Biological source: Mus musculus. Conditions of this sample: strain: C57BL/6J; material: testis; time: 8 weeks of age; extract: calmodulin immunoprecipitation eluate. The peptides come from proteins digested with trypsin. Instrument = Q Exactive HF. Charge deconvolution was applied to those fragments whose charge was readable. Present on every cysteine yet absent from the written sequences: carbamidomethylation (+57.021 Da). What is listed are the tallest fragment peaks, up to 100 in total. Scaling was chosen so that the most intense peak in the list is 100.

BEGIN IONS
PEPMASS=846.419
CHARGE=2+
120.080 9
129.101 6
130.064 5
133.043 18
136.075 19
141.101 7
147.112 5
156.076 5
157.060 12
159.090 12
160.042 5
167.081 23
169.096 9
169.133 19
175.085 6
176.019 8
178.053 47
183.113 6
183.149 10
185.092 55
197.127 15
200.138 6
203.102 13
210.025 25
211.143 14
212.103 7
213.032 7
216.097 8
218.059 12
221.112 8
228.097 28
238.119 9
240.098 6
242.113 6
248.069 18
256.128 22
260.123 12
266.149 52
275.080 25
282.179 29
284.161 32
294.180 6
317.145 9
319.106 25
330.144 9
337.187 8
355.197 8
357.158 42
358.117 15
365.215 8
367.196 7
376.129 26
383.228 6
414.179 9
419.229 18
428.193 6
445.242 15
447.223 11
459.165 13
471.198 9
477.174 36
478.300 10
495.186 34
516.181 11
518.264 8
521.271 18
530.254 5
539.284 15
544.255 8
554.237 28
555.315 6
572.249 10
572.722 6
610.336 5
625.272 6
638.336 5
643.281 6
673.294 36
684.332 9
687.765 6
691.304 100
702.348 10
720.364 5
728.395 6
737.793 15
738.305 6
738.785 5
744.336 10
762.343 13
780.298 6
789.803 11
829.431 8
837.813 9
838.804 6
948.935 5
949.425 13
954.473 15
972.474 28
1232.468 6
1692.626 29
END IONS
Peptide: TTAPSVYPLAPVCGGTT
Confidence in the match: probable, 90%
Modifications: only the fixed ones | Calculated monoisotopic mass: 1690.8236 Da | Backbone bonds with an ion: 6 of 16 | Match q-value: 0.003 | Measured neutral mass: 1690.823 Da | Cleavage: one end was not made by the enzyme
Annotated peaks: Imm-C(cam) at 133.043, Imm-Y at 136.075, b2-H2O at 185.092, b2 at 203.102, internal GGT at 216.097, y2 at 221.112, b3-H2O at 256.128, y3-H2O at 260.123, internal PSV-H2O at 266.149, internal CGG at 275.080, internal PLA at 282.179, internal PSV at 284.161, y4-H2O at 317.145, internal APSV at 355.197, internal PVC at 357.158, internal CGGT at 376.129, internal PVCG at 414.179, internal APVC at 428.193, internal YPLA at 445.242, internal PSVY at 447.223, internal PVCGG at 471.198, y5-H2O at 477.174, internal PLAPV at 478.300, y5 at 495.186, b6-H2O at 539.284, internal PVCGGT at 572.249, y7-H2O at 673.294, y7 at 691.304, b7-H2O at 702.348, b7 at 720.364, y8-H2O at 744.336, y8 at 762.343, y10-H2O at 954.473, y10 at 972.474